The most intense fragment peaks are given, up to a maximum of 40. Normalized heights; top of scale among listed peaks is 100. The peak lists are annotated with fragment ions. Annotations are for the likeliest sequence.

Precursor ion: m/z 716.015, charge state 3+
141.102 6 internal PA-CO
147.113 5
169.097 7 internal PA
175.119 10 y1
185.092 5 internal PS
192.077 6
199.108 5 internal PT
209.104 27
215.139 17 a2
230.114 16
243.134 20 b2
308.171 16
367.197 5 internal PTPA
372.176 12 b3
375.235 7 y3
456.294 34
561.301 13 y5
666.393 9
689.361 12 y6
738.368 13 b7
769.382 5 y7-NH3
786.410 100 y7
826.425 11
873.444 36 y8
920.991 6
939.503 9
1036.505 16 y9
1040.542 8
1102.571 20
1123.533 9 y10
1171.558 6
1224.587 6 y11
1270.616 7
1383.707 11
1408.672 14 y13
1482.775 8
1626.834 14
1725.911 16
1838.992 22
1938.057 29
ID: LEEPTPAPSTSYSPQADSLR, near certain
Modifications: none | Calculated monoisotopic mass: 2145.0226 Da | Matched intensity: 53% | Bonds covered: 12 of 19 | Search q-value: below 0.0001 | From protein: Tight junction protein 1 (TJP1, Q07157) | Protein positions: 956-975 | Organism: Homo sapiens | Neutral mass: 2145.023 Da | Order not fixed by the main ion series: L1-E2, P4-A7, P8-S9, A16-D17, S18-L19
Another precursor seems to contribute: AHVIVMAATNRPNSIDPALR (3+), giving b2 at 209.104; b3 at 308.171; y4 at 456.294; y15 at 1626.834; y16 at 1725.911; y17 at 1838.992; y18 at 1938.057

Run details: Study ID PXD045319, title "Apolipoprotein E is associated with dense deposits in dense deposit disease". Sample from Homo sapiens. The sample: material: laser-microdissected glomeruli (FFPE kidney biopsy); clinical group: C3 glomerulonephritis. The proteins were cleaved with trypsin.